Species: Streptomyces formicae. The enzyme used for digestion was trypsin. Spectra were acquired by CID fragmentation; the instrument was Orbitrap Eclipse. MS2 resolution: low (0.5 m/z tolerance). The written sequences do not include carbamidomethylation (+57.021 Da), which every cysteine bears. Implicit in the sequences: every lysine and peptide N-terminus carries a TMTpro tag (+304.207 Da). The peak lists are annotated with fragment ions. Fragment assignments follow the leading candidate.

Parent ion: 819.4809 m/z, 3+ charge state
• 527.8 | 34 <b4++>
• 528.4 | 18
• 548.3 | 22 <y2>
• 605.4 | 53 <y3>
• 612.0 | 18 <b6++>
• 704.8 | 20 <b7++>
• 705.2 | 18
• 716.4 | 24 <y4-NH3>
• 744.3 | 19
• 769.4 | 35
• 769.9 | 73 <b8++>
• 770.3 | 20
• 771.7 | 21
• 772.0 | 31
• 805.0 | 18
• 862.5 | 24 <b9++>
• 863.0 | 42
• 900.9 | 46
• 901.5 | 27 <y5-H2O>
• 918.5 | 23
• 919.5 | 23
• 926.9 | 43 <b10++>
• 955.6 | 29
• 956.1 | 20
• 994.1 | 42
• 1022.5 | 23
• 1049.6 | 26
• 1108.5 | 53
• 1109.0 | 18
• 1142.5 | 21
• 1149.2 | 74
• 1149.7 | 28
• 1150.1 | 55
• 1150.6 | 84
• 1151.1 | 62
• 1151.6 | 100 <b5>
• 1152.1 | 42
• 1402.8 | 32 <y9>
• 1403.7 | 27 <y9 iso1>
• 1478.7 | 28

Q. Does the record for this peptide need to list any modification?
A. No modifications to list.

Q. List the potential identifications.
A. FAVKPAWEWQGPK [very high]

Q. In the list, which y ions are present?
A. y2, y3 and y9.